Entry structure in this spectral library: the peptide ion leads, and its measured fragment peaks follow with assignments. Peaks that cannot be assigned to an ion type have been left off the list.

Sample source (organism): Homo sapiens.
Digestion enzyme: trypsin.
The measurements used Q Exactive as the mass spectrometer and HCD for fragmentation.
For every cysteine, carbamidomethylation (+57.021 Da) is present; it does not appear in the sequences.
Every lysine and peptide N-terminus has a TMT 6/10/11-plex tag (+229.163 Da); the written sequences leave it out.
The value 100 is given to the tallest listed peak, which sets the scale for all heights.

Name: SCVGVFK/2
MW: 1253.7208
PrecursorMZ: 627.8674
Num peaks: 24
120.081 11 imm F
133.043 2 imm C(cam)
230.170 100 whole tag
289.208 9 a1
317.127 2 internal CVG
317.203 21 b1
376.276 40 y1
416.197 3 internal CVGV
449.239 17 a2
459.224 3 b2-H2O
477.234 34 b2
523.345 40 y2
548.308 22 a3
576.303 17 b3
618.864 7 p-H2O 2+
622.414 9 y3
633.324 44 b4
679.436 48 y4
704.399 18 a5
732.393 39 b5
778.505 16 y5
851.463 3 a6
879.462 18 b6
938.536 16 y6
ID confidence: 99%

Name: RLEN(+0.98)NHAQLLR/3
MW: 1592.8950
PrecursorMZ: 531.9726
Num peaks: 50
102.055 2 imm E
110.071 16 imm H
112.087 2 imm R-NH3
158.093 4 y1-NH3
175.119 23 y1
193.639 3 b1 2+
200.103 3 internal AQ
209.104 3 internal HA
224.115 2 internal NH-CO
230.170 9 whole tag
252.110 9 internal NH
271.177 4 y2-NH3
288.203 4 y2
313.187 3 internal AQL
314.703 26 b3 2+
323.146 4 internal NHA
337.162 2 internal HAQ
369.225 7 y6 2+
372.217 100 b4 2+
384.261 2 y3-NH3
386.272 2 b1
401.288 5 y3
417.734 3 y7-NH3 2+
420.725 2 b5-NH3 2+
426.247 5 y7 2+
429.238 10 b5 2+
451.205 6 internal NHAQ
482.330 8 b2-NH3
488.761 2 b6-H2O 2+
489.254 5 b6-NH3 2+
497.768 11 b6 2+
524.773 3 b7-NH3 2+
525.970 4 p-H2O 3+
526.298 9 p-NH3 3+
529.346 15 y4
588.311 3 b8-H2O 2+
588.804 4 b8-NH3 2+
597.316 16 b8 2+
600.384 25 y5
611.373 6 b3-NH3
628.399 4 b3
653.860 2 b9 2+
726.400 5 b4-NH3
737.443 5 y6
743.426 9 b4
834.460 8 y7-NH3
840.443 5 b5-NH3
851.486 58 y7
857.470 4 b5
966.512 3 y8
ID confidence: 99%

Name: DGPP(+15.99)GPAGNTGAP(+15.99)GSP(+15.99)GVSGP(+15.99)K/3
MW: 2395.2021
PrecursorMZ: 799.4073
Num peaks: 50
143.081 13 internal P(+15.99)G-CO
145.061 3 internal GS
171.076 44 internal P(+15.99)G
188.103 6 internal NT-CO
212.103 4 internal TGA-H2O
216.098 8 internal NT
230.114 11 internal TGA
230.170 16 whole tag
240.098 14 internal P(+15.99)GS-H2O
245.166 7 y2 2+
258.109 33 internal P(+15.99)GS
270.145 13 internal P(+15.99)GV
273.119 6 internal GNT
339.167 5 internal P(+15.99)GPA
340.162 5 internal PAGN
345.198 9 b1
357.177 9 internal SP(+15.99)GV
374.223 7 a2
402.219 14 b2
442.756 5 y7-H2O 2+
451.762 33 y7 2+
489.324 42 y2
499.273 19 b3
528.336 4 y3-H2O
546.346 43 y3
571.307 6 y10-H2O 2+
580.313 15 y10 2+
612.322 6 b4
615.368 10 y4-H2O
633.378 100 y4
641.345 4 a5
669.342 75 b5
732.445 5 y5
789.471 15 y6
809.438 17 a7
837.432 38 b7
884.507 7 y7-H2O
894.453 19 b8
902.516 63 y7
980.506 4 a9
989.549 7 y8
1008.497 18 b9
1046.568 6 y9
1109.546 8 b10
1141.605 4 y10-H2O
1148.562 6 b11-H2O
1159.618 42 y10
1166.565 25 b11
1209.607 28 a12
1237.602 29 b12
ID confidence: 90%